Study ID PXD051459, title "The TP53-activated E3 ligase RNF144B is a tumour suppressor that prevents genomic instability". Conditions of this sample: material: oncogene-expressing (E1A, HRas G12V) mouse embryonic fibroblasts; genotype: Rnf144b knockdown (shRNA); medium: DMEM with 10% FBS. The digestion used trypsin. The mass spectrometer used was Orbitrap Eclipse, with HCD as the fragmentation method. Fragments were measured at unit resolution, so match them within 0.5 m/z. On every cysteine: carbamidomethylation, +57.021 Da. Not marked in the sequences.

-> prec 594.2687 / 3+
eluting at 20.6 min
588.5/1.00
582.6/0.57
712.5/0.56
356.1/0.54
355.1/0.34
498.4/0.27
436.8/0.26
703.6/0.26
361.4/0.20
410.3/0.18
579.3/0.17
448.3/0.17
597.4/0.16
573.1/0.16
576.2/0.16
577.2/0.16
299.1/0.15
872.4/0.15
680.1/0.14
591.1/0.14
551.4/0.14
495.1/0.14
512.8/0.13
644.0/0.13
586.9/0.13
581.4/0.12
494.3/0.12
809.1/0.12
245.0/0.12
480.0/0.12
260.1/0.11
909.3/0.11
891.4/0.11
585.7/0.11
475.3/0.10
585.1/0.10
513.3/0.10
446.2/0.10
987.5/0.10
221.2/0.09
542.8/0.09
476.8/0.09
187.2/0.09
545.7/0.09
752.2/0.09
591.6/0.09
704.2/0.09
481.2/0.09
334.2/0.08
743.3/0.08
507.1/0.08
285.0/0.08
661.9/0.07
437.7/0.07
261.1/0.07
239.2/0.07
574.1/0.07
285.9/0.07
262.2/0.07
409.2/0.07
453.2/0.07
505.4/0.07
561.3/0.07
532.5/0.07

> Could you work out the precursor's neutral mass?
1779.784 Da, obtained as 3 × (m/z − 1.00728).

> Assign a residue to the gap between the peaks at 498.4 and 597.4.
It works out to 99.0, which fits valine (V) (residue mass 99.1).

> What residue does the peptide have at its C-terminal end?
Lysine, symbol K.

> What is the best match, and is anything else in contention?
EDLHNANDCDVHTLK [99%]

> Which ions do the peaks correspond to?
y2 (260.1), y3 (361.4), y4 (498.4), y5 (597.4), y7 (872.4), y7 2+ (436.8), y8 (987.5), y8 2+ (494.3), y10 2+ (586.9), y11 2+ (644.0), y13 3+ (513.3), b2 (245.0), b4 (495.1), b8 (909.3), y5-H2O (579.3), b14-H2O 2+ (809.1), y9 2+ or y14 3+ (551.4), y6 or y12 2+ (712.5), precursor-H2O 3+ (588.5)

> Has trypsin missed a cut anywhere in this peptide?
There are none.

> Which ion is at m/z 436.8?
The signal at m/z 436.8 is annotated y7 2+: the last 7 residues (CDVHTLK), charge 2+.

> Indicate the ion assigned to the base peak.
Peak m/z 588.5 -> precursor-H2O 3+: the whole peptide after loss of water.

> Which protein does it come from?
SRSF protein kinase 1 (Srpk1, O70551), residues 378 to 392.